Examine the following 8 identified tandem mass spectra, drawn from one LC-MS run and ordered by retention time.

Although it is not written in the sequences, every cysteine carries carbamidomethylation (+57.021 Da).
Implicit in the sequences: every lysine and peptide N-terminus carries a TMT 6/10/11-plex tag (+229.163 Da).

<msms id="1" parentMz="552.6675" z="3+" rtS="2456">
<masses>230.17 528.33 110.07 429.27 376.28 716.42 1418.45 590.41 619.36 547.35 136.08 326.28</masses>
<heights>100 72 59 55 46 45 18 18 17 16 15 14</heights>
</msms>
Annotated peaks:
- 230.17: tag ion
- 376.28: y1+
- 429.27: b3+
- 528.33: b4+
- 619.36: y3+
- 716.42: y4+
Likeliest peptide: GAAVPSLLPNEK at M+2
Estimated probability: 90%
Next best: -
Theoretical neutral mass: 1652.9867 Da | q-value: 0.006 | From protein: Fatty acid synthase (fasn, A0AC58GYB1) | Species: Danio rerio

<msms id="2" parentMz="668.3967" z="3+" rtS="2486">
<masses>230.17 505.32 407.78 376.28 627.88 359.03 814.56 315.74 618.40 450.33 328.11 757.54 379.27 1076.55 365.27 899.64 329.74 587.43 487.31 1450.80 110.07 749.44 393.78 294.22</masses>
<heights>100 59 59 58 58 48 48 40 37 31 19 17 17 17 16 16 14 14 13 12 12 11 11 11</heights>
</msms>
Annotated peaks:
- 230.17: tag ion
- 294.22: b1++
- 328.11: internal-PDD
- 329.74: b2++
- 376.28: y1+
- 379.27: b3++
- 407.78: b4++
- 487.31: y2-H2O+
- 505.32: y2+
- 587.43: b1+
- 618.40: y3+
- 627.88: b8++
- 749.44: y4+
- 757.54: b3+
- 814.56: b4+
- 1076.55: y7+
Likeliest peptide: KAVGLPDDMIEK
Estimated probability: 99%
Next best: -
Theoretical neutral mass: 2002.1741 Da | Error: -2.9 ppm | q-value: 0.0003 | From protein: Fatty acid binding protein 1-B.1 (fabp1b.1, Q4VBT1) | Species: Danio rerio

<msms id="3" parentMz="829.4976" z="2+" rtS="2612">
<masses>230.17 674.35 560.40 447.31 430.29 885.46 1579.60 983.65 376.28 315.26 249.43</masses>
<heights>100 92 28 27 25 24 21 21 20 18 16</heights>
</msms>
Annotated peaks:
- 230.17: tag ion
- 315.26: a1+
- 376.28: y1+
- 430.29: b2+
- 447.31: y2+
- 560.40: y3+
- 674.35: b4+
- 885.46: b6+
- 983.65: y7+
Likeliest peptide: LSEDPNIVIAK at M+1
Estimated probability: 99%
Next best: -
Theoretical neutral mass: 1655.9864 Da | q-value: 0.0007 | From protein: Protein disulfide-isomerase (pdia3, A0A8M1NXI0) | Species: Danio rerio

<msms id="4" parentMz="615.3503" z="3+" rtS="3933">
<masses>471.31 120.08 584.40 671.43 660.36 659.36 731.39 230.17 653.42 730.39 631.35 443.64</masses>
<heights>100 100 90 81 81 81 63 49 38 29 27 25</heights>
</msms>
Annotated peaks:
- 230.17: tag ion
- 471.31: b3+
- 584.40: b4+
- 631.35: y5+
- 653.42: b5-H2O+
- 671.43: b5+
Likeliest peptide: AGLLSVSQLDQISQR
Estimated probability: 90%
Next best: -
Theoretical neutral mass: 1843.0366 Da | Error: -4.1 ppm | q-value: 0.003 | From protein: Acyl-coenzyme A oxidase (acox1, F1R071) | Species: Danio rerio

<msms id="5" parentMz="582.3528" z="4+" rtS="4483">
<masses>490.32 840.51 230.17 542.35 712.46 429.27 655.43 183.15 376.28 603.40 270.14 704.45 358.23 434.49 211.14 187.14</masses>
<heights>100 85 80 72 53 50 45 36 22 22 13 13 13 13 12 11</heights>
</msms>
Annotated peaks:
- 183.15: internal-LP-CO
- 211.14: internal-LP
- 230.17: tag ion
- 270.14: internal-TPA
- 358.23: b1+
- 376.28: y1+
- 429.27: b2+
- 490.32: y2+
- 542.35: b3+
- 603.40: y3+
- 655.43: b4+
- 704.45: y4+
- 712.46: b5+
- 840.51: b7+
Likeliest peptide: QALLGAGLPLSTPATTINK at M+2
Estimated probability: 99%
Next best: -
Theoretical neutral mass: 2323.3881 Da | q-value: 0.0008 | From protein: Acetyl-CoA acetyltransferase, mitochondrial (acat1, Q6AZA0) | Species: Danio rerio

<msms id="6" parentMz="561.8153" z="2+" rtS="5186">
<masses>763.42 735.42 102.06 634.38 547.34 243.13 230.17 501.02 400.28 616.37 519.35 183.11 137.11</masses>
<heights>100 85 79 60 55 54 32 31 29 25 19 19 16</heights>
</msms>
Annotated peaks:
- 102.06: imm E
- 230.17: tag ion
- 243.13: y2-H2O+
- 400.28: b2+
- 519.35: a3+
- 547.34: b3+
- 616.37: b4-H2O+
- 634.38: b4+
- 735.42: a5+
- 763.42: b5+
Likeliest peptide: LGFSEVEL
Estimated probability: 98%
Next best: -
Theoretical neutral mass: 1121.6171 Da | Error: -1.0 ppm | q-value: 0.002

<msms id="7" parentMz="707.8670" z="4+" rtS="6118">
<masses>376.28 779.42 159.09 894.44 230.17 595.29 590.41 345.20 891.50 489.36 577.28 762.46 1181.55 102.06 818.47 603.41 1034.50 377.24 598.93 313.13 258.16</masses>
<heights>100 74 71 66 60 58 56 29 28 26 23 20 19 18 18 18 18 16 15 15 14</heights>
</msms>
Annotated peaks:
- 102.06: imm E
- 159.09: imm W
- 230.17: tag ion
- 345.20: b1+
- 376.28: y1+
- 489.36: y2+
- 577.28: b3-H2O+
- 590.41: y3+
- 595.29: b3+
- 762.46: y5+
- 779.42: b5+
- 891.50: y6+
- 894.44: b6+
- 1034.50: b8-H2O+
- 1181.55: b9+
Likeliest peptide: DYSLADGTELTGSWVIEGDTLK
Estimated probability: 90%
Next best: -
Theoretical neutral mass: 2827.4533 Da | Error: -5.1 ppm | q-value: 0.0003 | From protein: Fatty acid-binding protein, intestinal (fabp2, Q8AX65) | Species: Danio rerio

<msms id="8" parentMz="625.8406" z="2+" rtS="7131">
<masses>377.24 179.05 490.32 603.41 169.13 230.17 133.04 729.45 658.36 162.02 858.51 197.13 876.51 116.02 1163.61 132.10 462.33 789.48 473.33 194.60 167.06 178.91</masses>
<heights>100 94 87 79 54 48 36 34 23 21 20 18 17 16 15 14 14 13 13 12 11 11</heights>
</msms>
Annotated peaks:
- 133.04: imm C(cam)
- 169.13: internal-PV-CO
- 179.05: y1+
- 197.13: internal-PV
- 230.17: tag ion
- 377.24: b1+
- 462.33: a2+
- 490.32: b2+
- 603.41: b3+
- 789.48: b4+
- 858.51: b5-H2O+
- 876.51: b5+
Likeliest peptide: FIIWSPVC
Estimated probability: 99%
Next best: -
Theoretical neutral mass: 1249.6732 Da | Error: -5.2 ppm | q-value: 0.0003

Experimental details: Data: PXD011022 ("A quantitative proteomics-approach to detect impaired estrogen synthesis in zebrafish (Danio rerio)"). The sample was obtained from Danio rerio. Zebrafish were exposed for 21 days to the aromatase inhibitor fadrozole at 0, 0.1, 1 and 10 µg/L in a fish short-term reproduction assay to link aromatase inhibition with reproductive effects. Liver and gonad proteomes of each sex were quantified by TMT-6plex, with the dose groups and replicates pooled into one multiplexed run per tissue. Recorded for this sample: material: liver; time: 21 days exposure. The sample was digested using trypsin. Which instrument? Q Exactive.